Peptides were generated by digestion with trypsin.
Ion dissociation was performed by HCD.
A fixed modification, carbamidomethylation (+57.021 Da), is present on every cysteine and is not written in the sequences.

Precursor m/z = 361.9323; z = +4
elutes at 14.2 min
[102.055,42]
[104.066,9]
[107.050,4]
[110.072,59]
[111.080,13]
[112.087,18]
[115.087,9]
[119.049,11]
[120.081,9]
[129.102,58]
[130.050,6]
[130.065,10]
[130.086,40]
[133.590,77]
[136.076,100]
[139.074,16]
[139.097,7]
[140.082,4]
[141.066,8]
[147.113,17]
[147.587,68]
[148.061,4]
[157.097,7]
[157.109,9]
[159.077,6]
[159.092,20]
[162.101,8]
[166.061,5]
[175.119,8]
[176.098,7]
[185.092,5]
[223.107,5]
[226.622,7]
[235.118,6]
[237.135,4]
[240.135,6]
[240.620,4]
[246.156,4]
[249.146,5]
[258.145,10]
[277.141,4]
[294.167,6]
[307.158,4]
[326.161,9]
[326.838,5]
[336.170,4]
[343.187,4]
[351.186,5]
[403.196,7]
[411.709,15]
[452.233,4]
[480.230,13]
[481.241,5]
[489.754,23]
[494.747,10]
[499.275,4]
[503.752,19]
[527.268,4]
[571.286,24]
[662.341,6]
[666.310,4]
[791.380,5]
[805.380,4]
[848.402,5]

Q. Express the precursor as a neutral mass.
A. 1443.700 Da, which is the difference m/z − 1.00728 multiplied by 4.

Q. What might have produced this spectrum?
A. {"RHGEWRPSYEK": "99%"}

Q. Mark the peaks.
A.
mz,ion
102.055,imm E
110.072,imm H
112.087,imm R-NH3
129.102,y(1)-H2O
130.086,y(1)-NH3
136.076,imm Y
139.074,b(2)-NH3++
147.113,y(1)
147.587,b(2)++
157.097,internal PS-CO
159.092,imm W
176.098,b(3)++
185.092,internal PS
240.620,b(4)++
258.145,y(2)-H2O
277.141,b(2)-NH3
294.167,b(2)
307.158,b(7)+++
336.170,b(8)+++
343.187,internal WR
351.186,b(3)
403.196,b(6)-NH3++
411.709,b(6)++
452.233,a(4)
480.230,b(4)
494.747,b(8)-H2O++
503.752,b(8)++
527.268,internal WRPS
666.310,b(5)
805.380,b(6)-NH3

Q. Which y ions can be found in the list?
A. y1.